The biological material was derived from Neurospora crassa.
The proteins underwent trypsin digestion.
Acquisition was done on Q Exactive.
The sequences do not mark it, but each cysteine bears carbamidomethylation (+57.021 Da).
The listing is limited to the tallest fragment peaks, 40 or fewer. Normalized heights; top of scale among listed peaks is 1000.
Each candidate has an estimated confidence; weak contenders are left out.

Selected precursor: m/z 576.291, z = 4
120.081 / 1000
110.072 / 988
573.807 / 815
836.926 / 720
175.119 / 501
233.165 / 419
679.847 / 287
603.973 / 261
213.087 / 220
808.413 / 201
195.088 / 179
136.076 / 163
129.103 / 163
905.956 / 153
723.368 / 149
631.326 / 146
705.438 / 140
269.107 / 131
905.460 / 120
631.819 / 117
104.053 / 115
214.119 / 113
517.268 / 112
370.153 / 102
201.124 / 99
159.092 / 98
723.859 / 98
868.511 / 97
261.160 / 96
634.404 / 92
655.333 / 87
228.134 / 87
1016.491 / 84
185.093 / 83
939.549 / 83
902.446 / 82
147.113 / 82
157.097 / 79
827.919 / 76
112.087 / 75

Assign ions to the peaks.
175.12 -> y1 +R; 517.27 -> y8 2+; 573.81 -> y9 2+ +L; 631.33 -> y10 2+ +D; 679.85 -> y11 2+ +P; 723.37 -> y12 2+ +S; 808.41 -> y14 2+ +GL; 836.93 -> y15 2+ +G; 905.46 -> y16 2+ +H; 603.97 -> y16 3+; 261.16 -> b2 +IF; 902.45 -> y7-NH3; 1016.49 -> y8-NH3; 827.92 -> y15-H2O 2+; 233.17 -> a2; 157.10 -> internal SP-CO; 185.09 -> internal SP; 195.09 -> internal HG; 201.12 -> internal LS; 213.09 -> internal PD; 228.13 -> internal LN; 269.11 -> internal MH; 370.15 -> internal TMH; 104.05 -> M immonium; 110.07 -> H immonium; 112.09 -> R-NH3 immonium; 120.08 -> F immonium; 905.96 -> y16 2+ M+1

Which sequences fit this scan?
1) IFTMHGGLSPDLNSMEQIRR (99%)

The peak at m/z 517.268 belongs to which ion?
m/z 517.268 is identified as y8 2+, representing the last 8 residues (NSMEQIRR), charge 2+.

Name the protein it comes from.
Serine/threonine-protein phosphatase PP1 (pph-3, Q9UW86), residues 169 to 188.

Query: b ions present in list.
b2.

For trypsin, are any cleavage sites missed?
It contains 1, located after R19.